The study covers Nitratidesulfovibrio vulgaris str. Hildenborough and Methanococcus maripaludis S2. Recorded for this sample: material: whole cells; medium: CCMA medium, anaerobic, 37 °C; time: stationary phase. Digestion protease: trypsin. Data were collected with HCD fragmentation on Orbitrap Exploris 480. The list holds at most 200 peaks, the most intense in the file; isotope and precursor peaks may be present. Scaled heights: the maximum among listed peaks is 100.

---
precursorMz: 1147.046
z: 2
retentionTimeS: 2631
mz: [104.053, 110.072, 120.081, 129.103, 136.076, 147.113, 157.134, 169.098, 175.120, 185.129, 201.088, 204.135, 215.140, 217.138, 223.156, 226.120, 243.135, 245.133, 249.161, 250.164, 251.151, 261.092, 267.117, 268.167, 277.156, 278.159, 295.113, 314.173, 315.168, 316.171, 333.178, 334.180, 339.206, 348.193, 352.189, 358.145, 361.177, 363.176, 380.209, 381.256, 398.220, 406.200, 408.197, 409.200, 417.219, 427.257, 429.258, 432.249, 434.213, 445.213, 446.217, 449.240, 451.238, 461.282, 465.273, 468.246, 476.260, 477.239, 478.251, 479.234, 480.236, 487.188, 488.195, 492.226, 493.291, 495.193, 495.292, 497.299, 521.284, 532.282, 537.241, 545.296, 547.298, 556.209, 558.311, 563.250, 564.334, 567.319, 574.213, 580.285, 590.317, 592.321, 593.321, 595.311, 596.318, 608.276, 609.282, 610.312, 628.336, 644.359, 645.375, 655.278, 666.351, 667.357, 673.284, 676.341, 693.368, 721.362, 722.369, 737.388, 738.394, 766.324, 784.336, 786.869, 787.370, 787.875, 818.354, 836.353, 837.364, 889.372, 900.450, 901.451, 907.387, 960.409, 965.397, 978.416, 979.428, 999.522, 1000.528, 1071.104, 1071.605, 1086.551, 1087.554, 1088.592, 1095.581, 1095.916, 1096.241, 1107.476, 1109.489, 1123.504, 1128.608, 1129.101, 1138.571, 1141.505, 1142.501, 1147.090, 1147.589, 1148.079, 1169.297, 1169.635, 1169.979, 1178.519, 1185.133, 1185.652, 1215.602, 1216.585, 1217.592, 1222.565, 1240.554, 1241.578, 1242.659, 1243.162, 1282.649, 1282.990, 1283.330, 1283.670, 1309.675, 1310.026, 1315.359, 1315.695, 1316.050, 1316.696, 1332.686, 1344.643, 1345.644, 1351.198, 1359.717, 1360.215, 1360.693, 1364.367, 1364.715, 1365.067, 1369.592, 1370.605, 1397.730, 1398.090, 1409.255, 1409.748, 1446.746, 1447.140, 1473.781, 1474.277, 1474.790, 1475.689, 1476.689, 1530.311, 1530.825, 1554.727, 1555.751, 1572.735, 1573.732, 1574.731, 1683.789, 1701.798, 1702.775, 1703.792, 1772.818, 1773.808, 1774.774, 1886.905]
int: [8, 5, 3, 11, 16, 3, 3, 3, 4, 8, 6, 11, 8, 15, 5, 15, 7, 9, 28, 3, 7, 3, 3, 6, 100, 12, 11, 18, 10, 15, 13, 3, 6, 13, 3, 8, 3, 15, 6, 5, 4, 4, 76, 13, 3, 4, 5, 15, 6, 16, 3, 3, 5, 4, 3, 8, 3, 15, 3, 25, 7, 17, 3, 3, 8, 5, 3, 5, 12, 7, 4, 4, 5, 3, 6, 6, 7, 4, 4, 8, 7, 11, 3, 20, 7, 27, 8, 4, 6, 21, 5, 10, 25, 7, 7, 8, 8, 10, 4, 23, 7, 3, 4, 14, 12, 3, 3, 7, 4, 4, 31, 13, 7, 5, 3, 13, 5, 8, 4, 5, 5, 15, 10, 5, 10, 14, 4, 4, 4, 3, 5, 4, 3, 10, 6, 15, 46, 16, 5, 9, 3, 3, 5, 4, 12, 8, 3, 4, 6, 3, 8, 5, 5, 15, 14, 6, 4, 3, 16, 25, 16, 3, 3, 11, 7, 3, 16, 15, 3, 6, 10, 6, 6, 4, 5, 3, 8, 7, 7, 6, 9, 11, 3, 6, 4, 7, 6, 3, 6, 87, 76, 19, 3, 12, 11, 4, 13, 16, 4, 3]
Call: LYMIAEPMEESVYAAYVEGK, secure, 99%
Formula: C104H157N21O33S2
Monoisotopic mass: 2292.0694 Da
Share of listed intensity explained: 52%
Cleavages seen: 18 of 19
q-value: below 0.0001
Protein match: Elongation factor 2 (fusA, Q6LXI2)
Location: 491-510
Observed mass: 2292.077 Da
Ion assignments: b2 277.16; y14 1572.74; b3 408.20; y14 isotope 1573.73; y8 900.45; a2 249.16; int(YMIA) 479.23; y6 666.35; y7 737.39; y5 595.31; y14 2nd isotope 1574.73; int(IAE) 314.17; int(EPME) 487.19; Y immonium 136.08; y16 isotope 1773.81; int(MIAE) 445.21; y10 1086.55; int(MI-CO) 217.14; y4 432.25; int(MIA) 316.17; y14++ 786.87; y8 isotope 901.45; y16 1772.82; y3 333.18; b3 isotope 409.20; b2 isotope 278.16; y14++ isotope 787.37; y15 1701.80; y11 1215.60; b4 521.28; y1-H2O 129.10; int(YM) 295.11; b5 592.32; y2 204.14; y12 1344.64; b6 721.36; y10 isotope 1087.55; y3-H2O 315.17; int(MI) 245.13; a4 493.29; M immonium 104.05; int(EPM) 358.15; y9 999.52; a6 693.37; int(IA) 185.13; y12 isotope 1345.64; y7 isotope 738.39; y5 isotope 596.32; int(YMIA) isotope 480.24; y6 isotope 667.36; int(AE) 201.09; y13 1475.69; b6 isotope 722.37; y13 isotope 1476.69; y9 isotope 1000.53; y14++ 2nd isotope 787.88; int(YM-CO) 267.12; y1 147.11; int(VYA) 334.18; a2 isotope 250.16; int(EPME) isotope 488.20; int(ME) 261.09; b5 isotope 593.32; int(MIAE) isotope 446.22; y14-H2O 1554.73; int(IA-CO) 157.13